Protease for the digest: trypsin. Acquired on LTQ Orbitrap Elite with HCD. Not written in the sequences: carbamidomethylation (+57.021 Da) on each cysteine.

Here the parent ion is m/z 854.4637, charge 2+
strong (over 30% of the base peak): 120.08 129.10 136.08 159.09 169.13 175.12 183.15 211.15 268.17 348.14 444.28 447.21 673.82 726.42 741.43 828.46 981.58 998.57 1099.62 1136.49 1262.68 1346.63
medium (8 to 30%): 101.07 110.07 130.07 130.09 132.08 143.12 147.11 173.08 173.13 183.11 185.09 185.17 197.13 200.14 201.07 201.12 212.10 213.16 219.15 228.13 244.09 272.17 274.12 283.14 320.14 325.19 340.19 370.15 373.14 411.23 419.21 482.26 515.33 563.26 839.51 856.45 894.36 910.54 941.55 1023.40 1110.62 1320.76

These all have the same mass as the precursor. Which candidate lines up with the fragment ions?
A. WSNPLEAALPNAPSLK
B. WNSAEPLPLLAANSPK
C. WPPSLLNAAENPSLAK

WSNPLEAALPNAPSLK, candidate A.

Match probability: 99%
Labelled peaks: 129.10 = y1-18, 130.09 = y1-17, 147.11 = y1, 159.09 = imm. W, 274.12 = b2, 283.14 = int(PNA), 325.19 = int(NPL), 340.19 = int(PLE), 370.15 = b3-18, 411.23 = int(PLEA), 444.28 = y4, 482.26 = int(PLEAA), 515.33 = y5, 726.42 = y7, 839.51 = y8, 910.54 = y9, 981.58 = y10, 1110.62 = y11, 1320.76 = y13